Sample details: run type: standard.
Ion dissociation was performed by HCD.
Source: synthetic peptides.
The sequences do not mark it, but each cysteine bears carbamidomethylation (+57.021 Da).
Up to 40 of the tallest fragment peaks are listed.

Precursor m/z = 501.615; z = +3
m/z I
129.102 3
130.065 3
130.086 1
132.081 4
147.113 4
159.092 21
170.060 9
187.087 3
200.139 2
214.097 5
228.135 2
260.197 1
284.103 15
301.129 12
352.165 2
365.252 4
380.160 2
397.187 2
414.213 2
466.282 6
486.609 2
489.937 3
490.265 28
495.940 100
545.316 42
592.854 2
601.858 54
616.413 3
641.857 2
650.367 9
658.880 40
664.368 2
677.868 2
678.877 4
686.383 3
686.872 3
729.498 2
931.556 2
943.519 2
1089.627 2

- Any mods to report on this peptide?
  The answer is no.

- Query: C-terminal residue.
  K = lysine.

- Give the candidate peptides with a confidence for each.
  WNLSASDITRVLK
ID confidence: 99%

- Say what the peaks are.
  129.102: y1-H2O, 130.086: y1-NH3, 147.113: y1, 159.092: Imm-W, 200.139: int(NL-CO), 228.135: int(NL), 260.197: y2, 284.103: b2-NH3, 301.129: b2, 365.252: y6(2+), 397.187: b3-NH3, 414.213: b3, 466.282: y8(2+), 495.940: parent-NH3(3+), 545.316: y10(2+), 592.854: y11-H2O(2+), 601.858: y11(2+), 616.413: y5, 650.367: y12-NH3(2+), 658.880: y12(2+), 729.498: y6, 931.556: y8, 1089.627: y10

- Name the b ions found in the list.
  b2 and b3.

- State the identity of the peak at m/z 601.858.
  m/z 601.858, ion y11(2+), the last 11 residues (LSASDITRVLK), charge 2+.

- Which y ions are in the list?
  y1, y2, y5, y6, y8, y10, y11 and y12.